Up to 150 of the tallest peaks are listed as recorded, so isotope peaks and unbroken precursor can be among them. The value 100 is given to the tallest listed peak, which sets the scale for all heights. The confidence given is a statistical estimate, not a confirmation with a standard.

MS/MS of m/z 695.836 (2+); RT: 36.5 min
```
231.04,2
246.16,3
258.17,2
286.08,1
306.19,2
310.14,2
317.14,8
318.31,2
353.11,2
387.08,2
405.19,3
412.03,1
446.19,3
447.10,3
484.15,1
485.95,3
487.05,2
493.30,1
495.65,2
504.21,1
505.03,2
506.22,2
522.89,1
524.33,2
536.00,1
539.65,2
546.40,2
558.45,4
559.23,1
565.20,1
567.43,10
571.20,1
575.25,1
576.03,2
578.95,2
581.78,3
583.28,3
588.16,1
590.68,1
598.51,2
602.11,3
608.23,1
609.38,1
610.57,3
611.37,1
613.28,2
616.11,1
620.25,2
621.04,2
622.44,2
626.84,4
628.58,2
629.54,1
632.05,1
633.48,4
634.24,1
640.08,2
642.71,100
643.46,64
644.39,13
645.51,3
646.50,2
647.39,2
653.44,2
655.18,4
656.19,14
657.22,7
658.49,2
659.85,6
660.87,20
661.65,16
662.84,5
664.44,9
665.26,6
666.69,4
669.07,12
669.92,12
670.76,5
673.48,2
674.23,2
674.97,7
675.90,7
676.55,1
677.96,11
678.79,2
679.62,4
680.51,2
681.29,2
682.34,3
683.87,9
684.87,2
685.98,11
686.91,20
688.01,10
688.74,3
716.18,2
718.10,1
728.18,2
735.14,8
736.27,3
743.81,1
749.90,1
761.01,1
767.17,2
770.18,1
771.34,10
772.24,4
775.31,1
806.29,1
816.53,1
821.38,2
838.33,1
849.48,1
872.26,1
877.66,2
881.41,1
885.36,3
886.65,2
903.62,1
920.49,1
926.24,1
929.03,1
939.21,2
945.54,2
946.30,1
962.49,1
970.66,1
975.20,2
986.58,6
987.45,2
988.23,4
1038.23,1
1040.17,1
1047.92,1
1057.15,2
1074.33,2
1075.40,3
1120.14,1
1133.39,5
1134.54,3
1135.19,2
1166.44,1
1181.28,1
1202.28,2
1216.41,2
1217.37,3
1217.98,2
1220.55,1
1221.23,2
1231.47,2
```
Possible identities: {"(+57.02)-LSM(+15.99)TNDPLEAAR": 0.85}
Formula: C56H95N17O22S | Calculated monoisotopic mass: 1389.6558 Da | Share of listed intensity explained: 19% | Residues the ladder does not order: L1-S2, P7-L8, A11-R12
Fragment annotation: y2 = 246.16, b2 = 258.17, y3 = 317.14, b3 = 405.19, y4 = 446.19, b4 = 506.22, y10^2+ = 567.43, b5-H2O = 602.11, b5 = 620.25, y6 = 656.19, y6 isotope = 657.22, precursor-H2O^2+ = 686.91, b6 = 735.14, b6 isotope = 736.27, y7 = 771.34, y7 isotope = 772.24, y8 = 885.36, y9 = 986.58, y9 isotope = 987.45, y10 = 1133.39, y10 isotope = 1134.54

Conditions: The sample: material: liver. Digestion of the proteins employed trypsin. The fragments were produced by CID. Fragment masses are of low resolution, good to about 0.5 m/z.